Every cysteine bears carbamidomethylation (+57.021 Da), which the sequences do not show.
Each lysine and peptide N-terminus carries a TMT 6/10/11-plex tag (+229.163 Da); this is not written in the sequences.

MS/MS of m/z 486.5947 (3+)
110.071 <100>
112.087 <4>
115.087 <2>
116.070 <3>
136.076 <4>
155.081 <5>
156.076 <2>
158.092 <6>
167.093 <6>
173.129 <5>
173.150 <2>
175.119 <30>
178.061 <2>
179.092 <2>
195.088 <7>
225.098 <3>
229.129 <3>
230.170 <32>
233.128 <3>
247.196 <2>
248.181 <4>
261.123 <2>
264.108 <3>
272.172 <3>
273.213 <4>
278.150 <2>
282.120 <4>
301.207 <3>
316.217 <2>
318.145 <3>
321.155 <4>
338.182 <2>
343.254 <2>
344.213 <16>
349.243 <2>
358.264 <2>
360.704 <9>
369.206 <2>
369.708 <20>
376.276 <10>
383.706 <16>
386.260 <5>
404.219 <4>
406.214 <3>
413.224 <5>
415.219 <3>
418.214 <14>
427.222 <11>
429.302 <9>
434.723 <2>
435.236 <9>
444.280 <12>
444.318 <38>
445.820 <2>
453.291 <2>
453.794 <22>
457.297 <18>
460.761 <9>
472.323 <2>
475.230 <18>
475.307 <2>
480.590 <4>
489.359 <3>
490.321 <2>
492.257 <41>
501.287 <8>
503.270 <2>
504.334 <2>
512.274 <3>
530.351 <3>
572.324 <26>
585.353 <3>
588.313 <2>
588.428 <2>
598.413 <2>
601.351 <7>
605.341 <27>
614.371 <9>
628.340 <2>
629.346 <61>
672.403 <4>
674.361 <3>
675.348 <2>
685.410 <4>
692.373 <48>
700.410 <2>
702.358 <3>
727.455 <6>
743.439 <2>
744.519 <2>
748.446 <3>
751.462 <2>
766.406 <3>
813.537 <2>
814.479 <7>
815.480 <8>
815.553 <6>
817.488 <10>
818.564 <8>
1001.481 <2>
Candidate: NLN(deam)GHSIGPYR (confidence 0.99)
Formula: C61[13C]4H101N18[15N]O19
Error: -0.2 ppm
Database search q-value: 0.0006
Stretches of unproven order: none
Fragment matches: 110.071 immonium H | 112.087 immonium R-NH3 | 136.076 immonium Y | 155.081 internal GP | 158.092 y1-NH3+ | 167.093 internal GH-CO | 175.119 y1+ | 195.088 internal GH | 225.098 internal HS | 230.170 cleaved tag | 233.128 internal PY-CO | 261.123 internal PY | 264.108 internal GHS-H2O | 282.120 internal GHS | 316.217 a1+ | 318.145 internal GPY | 321.155 y2-NH3+ | 338.182 y2+ | 344.213 b1+ | 383.706 b5++ | 406.214 y7-H2O++ | 415.219 y7++ | 427.222 b6++ | 429.302 a2+ | 434.723 y8-H2O++ | 435.236 y3+ | 457.297 b2+ | 475.230 y4-NH3+ | 480.590 prec-H2O+++ | 492.257 y4+ | 503.270 b8-H2O++ | 512.274 b8++ | 572.324 b3+ | 588.313 y5-NH3+ | 601.351 a4+ | 605.341 y5+ | 629.346 b4+ | 674.361 y6-H2O+ | 675.348 y6-NH3+ | 692.373 y6+ | 766.406 b5+ | 1001.481 y9+

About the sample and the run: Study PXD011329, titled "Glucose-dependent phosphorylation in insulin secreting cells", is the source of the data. Organism: Rattus norvegicus. Experimental condition: strain: INS-1E; material: cell lysate; medium: Krebs-Ringer bicarbonate HEPES buffer; multiplexed conditions: high glucose 16.7 mM and low glucose 2.5 mM at 5, 30 and 60 min. Cleaved with trypsin. Instrument used: LTQ Orbitrap Elite.